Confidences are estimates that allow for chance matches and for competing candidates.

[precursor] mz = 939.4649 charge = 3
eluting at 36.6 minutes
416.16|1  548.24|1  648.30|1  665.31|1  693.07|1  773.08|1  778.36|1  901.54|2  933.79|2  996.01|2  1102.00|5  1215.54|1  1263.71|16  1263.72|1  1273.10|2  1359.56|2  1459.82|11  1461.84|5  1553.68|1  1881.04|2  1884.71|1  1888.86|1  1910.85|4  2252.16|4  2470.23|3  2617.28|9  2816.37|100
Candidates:
- AQFSMVYDHYDPVPQHVADEVIKK [90%]
Mods: none
Chemical formula: C128H190N32O38S
Precursor error: +3.2 ppm
Intensity explained: 81%
Bonds covered: 6 of 23
From protein: Elongation factor G (fusA, B8H414)
Location: 667-690
Neutral mass: 2815.373 Da
Stretches of unproven order: A1-Q2, S4-M5, V6-D11, P12-V13, P14-H16, V17-K24
Fragment ions: y(8) at 901.54, y(11) at 1263.71, y(13) at 1459.82, y(19) at 2252.16, y(21) at 2470.23, y(22) at 2617.28, b(13) at 1553.68, p-NH3(3+) at 933.79, p at 2816.37, int. YDH at 416.16

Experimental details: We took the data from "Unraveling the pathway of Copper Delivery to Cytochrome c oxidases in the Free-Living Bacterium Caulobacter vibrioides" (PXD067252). Sample organism: Caulobacter vibrioides NA1000. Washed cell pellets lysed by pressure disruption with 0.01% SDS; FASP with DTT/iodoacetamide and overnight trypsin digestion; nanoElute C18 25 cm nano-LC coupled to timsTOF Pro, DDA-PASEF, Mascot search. Proteolytic enzyme: trypsin. Source instrument: timsTOF Pro.